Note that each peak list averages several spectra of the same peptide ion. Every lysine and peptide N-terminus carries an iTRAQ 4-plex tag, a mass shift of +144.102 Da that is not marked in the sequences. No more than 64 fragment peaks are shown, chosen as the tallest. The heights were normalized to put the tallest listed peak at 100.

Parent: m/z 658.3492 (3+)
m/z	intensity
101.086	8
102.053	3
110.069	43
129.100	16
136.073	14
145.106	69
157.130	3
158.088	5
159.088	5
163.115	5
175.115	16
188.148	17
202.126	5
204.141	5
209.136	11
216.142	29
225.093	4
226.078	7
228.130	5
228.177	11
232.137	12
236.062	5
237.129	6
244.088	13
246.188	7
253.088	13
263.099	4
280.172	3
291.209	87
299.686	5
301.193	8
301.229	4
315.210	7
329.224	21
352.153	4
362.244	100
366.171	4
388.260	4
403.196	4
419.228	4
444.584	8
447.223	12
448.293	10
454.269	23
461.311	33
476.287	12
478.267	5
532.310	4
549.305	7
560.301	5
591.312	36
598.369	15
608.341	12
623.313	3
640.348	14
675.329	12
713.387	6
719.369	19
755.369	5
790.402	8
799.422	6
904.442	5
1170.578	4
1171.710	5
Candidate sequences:
  ALFDQANENLDHVAK, 99%
Modifications: only the fixed ones; Elemental formula: C81[13C]6H137N23[15N]2O27; Calculated mass: 1972.0258 Da; Share of listed intensity explained: 68%; Backbone bonds with an ion: 12 of 14; Protein match: GTP-binding protein OBGC, chloroplastic (OBGL, Q8L7L0); Location: 558-572; Protein's organism: Arabidopsis thaliana; Stretches of unproven order: E8-L10
Marked peaks: y2 = 362.24 | y1 = 291.21 | tag ion = 145.11 | immonium H = 110.07 | b4 = 591.31 | y3 = 461.31 | b1 = 216.14 | b2 = 329.22 | b5 = 719.37 | a1 = 188.15 | y4 = 598.37 | int(DH) = 253.09 | int(DQ) = 244.09 | b3 = 476.29 | int(HV-CO) = 209.14 | a3 = 448.29 | b6 = 790.40 | y5 = 713.39 | int(HV) = 237.13 | int(NL) = 228.13 | y4(2+) = 299.69 | b7 = 904.44 | int(LDH) = 366.17 | int(DH-CO) = 225.09 | a2 = 301.23 | int(FD) = 263.10 | int(DHV) = 352.15 | immonium E = 102.05

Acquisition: The sample was taken from Arabidopsis thaliana. Fragmentation = HCD.